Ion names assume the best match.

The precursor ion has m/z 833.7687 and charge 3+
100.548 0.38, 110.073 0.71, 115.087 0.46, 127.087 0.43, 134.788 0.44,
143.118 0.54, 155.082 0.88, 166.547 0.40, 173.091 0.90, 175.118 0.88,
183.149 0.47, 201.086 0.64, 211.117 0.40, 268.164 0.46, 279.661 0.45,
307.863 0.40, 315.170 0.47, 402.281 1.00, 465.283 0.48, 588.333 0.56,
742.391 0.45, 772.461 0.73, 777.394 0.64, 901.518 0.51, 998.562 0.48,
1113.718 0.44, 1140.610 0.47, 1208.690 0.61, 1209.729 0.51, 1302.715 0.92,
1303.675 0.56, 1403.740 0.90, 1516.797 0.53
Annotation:
- y1, 175.118
- y3, 402.281
- y7, 772.461
- y8, 901.518
- y12, 1302.715
- y13, 1403.740
- b2, 201.086
- a2, 173.091
- int(GPI), 268.164
Proposed peptide: AEGPITAEDVLTSSNIEALADKVR
Estimated probability: 90%
Not ruled out: -
Mods: none
Molecular formula: C106H179N29O40
Calculated mass: 2498.2864 Da
Matched intensity: 36%
Backbone bonds with an ion: 7 of 23
From protein: Polyketide synthase Pks13 (pks13, I6X8D2)
Organism: Mycobacterium tuberculosis
Stretches of unproven order: A1-E2, G3-L11, S13-I16, A18-D21, K22-V23

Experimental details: Material from Mycobacterium tuberculosis was analysed. Sample conditions: material: cells; medium: Middlebrook 7H9 with OADC; extract: whole-cell lysate, in-gel trypsin digest. Proteins were proteolysed with trypsin. The mass spectrometer was Q Exactive.